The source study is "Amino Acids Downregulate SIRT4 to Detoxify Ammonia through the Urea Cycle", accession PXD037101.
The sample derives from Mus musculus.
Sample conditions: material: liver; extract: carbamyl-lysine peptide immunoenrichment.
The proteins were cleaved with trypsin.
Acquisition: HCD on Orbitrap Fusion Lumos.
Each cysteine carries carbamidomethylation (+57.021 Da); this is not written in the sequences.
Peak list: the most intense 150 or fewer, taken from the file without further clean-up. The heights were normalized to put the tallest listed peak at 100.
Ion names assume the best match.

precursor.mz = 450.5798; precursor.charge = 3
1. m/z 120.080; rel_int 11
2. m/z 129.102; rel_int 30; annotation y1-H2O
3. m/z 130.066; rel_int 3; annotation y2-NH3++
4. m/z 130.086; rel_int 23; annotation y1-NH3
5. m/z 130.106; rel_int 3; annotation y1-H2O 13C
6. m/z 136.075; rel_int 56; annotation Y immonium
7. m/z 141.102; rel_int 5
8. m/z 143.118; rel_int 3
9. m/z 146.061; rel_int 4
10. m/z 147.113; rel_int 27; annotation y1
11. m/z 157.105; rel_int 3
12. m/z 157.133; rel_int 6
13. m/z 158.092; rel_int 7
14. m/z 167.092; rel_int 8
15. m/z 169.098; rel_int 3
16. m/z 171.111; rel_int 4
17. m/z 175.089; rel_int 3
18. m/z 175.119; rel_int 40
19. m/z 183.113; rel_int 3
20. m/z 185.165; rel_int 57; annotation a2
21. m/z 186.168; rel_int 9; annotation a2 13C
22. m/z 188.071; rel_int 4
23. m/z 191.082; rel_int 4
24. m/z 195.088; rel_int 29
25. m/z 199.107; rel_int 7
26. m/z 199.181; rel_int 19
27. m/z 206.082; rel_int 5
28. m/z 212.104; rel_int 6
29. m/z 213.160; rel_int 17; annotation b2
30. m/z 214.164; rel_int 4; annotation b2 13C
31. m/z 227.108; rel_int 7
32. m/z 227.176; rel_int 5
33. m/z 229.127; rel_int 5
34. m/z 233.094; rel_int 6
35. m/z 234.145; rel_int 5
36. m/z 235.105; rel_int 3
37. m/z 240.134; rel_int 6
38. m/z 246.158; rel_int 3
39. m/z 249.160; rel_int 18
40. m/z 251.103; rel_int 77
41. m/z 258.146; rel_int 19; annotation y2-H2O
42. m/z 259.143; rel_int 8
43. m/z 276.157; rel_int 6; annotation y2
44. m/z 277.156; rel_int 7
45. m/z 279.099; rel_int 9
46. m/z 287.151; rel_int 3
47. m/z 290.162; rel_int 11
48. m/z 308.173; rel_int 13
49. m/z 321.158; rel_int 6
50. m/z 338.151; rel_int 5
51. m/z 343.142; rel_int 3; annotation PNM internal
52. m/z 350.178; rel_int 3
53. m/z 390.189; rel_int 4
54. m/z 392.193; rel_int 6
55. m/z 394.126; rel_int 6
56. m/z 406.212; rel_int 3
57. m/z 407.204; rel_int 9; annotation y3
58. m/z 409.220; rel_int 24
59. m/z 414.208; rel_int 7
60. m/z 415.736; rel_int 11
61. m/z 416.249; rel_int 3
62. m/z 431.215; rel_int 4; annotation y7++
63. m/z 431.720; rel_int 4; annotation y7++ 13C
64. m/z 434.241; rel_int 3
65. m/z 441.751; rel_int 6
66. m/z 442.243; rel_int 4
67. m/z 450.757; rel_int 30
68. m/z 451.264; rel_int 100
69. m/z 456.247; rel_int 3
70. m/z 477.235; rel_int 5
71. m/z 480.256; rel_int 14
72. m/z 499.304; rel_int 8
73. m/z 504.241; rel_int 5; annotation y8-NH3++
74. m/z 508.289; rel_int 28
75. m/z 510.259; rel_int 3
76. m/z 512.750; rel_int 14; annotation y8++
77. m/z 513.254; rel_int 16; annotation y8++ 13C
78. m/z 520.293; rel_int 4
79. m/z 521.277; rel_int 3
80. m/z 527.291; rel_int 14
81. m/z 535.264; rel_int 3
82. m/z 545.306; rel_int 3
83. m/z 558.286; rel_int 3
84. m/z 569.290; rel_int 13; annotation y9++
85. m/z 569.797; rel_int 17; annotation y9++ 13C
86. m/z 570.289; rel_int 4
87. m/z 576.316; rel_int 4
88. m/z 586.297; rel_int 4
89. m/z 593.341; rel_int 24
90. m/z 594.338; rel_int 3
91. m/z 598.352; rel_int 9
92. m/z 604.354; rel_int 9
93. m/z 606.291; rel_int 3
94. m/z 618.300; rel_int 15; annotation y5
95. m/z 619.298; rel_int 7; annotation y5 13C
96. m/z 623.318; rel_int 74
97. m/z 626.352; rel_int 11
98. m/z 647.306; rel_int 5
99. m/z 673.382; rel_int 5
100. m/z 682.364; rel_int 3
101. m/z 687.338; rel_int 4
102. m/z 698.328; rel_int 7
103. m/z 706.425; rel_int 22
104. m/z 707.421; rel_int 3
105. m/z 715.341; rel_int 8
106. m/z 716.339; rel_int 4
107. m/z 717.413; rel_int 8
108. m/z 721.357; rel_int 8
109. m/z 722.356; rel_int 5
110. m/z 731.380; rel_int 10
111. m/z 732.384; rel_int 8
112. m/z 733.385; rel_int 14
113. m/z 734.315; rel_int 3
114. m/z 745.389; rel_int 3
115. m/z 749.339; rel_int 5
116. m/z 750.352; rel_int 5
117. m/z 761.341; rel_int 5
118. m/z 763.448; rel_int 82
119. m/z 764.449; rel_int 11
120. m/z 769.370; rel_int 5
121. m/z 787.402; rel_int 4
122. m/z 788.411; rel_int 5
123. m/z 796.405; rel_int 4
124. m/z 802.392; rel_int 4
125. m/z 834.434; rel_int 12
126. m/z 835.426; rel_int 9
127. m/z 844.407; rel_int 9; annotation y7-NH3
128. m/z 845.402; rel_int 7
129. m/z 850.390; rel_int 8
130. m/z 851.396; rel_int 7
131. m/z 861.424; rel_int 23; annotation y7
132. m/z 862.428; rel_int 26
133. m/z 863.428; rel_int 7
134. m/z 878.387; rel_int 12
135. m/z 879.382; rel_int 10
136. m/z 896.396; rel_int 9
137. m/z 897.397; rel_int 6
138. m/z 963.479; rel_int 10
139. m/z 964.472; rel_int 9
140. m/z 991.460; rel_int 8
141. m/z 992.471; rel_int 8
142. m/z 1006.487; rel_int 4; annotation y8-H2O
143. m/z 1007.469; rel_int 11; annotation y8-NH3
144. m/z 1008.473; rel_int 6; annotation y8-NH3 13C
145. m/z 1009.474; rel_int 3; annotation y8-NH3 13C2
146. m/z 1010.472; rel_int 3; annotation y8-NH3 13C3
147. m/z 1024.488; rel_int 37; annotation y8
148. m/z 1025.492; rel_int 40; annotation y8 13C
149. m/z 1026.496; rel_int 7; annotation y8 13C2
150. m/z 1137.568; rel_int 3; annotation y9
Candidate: VLIYSRPNMEK
Assignment confidence: 99%
Modified residues: none
Molecular formula: C60H100N16O17S
Monoisotopic mass: 1348.7173 Da
Mass error: +0.2 ppm
Cleavages seen: 7 of 10
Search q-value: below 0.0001
Protein match: Acyl-CoA synthetase short-chain family member 3, mitochondrial (Acss3, Q14DH7)
Measured neutral mass: 1348.718 Da
Likely also present: HGIIGFTR (2+, m/z 450.76): 175.12 is y1 | 195.09 is b2 | 308.17 is b3 | 480.26 is y4 | 593.34 is y5 | 706.43 is y6 | 763.45 is y7